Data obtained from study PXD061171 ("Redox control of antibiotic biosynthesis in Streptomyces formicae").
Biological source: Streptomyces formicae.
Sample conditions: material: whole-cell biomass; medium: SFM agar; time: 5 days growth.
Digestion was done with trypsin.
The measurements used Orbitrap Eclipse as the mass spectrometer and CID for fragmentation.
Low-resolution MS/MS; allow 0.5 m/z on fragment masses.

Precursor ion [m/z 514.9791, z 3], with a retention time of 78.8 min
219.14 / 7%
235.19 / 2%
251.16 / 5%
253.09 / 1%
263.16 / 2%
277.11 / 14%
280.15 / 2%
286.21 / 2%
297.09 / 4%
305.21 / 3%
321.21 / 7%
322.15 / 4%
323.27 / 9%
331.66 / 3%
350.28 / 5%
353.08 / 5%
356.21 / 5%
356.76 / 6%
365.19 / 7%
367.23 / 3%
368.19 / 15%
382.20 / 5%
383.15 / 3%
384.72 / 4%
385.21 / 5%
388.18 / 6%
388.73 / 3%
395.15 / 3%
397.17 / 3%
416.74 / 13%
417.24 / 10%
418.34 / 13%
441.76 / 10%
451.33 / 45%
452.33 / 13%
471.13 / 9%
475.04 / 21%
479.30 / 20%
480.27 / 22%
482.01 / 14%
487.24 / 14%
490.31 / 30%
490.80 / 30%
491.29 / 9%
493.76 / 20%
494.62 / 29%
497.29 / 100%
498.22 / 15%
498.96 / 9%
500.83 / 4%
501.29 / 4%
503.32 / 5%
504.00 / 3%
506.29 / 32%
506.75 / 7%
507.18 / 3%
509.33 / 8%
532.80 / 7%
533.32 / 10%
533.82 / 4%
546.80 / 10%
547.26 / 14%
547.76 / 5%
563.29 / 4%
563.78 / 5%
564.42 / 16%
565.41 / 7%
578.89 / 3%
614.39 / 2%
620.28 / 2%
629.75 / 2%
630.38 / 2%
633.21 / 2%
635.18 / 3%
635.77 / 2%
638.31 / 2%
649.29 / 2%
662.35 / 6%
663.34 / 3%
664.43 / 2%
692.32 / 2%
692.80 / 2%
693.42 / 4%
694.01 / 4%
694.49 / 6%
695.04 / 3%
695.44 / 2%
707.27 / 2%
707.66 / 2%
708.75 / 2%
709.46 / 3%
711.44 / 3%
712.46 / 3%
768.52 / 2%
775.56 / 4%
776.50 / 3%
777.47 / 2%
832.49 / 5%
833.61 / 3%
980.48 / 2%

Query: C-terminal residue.
Lysine, written K.

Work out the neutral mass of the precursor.
Mass (neutral) 1541.915 Da, computed as (m/z − 1.00728) × 3.

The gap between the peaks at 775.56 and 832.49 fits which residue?
They sit 56.93 apart, and that matches glycine (G) (residue mass 57.02).

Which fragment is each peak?
b5(2+) 416.74
b1 418.34
y5(2+) 441.76
y1 451.33
y1 iso1 452.33
a2 487.24
b6(2+) 490.31
b2-H2O 497.29
b2-H2O iso1 498.22
b7(2+) 546.80
y2 564.42
y2 iso1 565.41
b3 662.35
b3 iso1 663.34
y3 711.44
y4 768.52
b4 775.56
b5 832.49
b5 iso1 833.61

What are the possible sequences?
[TMTpro]-IPM[Oxidation]LGM[Oxidation]IK[TMTpro]
Est. probability: 99%
Lower-ranked matches: -

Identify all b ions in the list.
b1, b3, b4, b5, b6 and b7.